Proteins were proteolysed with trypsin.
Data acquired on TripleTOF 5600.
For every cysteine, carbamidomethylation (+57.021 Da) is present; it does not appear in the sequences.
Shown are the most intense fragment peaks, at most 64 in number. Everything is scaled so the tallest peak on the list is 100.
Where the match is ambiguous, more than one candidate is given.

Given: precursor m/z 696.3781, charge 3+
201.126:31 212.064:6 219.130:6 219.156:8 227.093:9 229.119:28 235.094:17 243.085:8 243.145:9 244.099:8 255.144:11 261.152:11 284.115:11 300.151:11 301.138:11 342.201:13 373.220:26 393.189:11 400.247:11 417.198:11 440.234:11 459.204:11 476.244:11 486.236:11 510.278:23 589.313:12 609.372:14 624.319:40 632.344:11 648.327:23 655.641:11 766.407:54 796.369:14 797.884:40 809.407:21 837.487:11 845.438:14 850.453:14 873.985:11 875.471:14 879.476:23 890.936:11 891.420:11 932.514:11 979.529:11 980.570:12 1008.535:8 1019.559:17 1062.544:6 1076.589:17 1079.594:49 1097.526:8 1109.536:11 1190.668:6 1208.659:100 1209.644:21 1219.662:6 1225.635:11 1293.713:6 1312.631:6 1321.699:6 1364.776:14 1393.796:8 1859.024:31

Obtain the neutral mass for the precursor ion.
From (m/z − 1.00728) × 3 we get 2086.112 Da.

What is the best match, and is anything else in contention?
DILLRPELEEIAANHPTR
Confidence: 99%

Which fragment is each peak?
373.220 is y_3; 510.278 is y_4; 624.319 is y_5; 766.407 is y_7; 879.476 is y_8; 1008.535 is y_9; 1859.024 is y_16; 229.119 is b_2; 342.201 is b_3; 837.487 is b_7; 1079.594 is b_9; 1208.659 is b_10; 201.126 is a_2

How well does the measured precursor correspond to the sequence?
Calc. m/z 696.3796, error -2.2 ppm.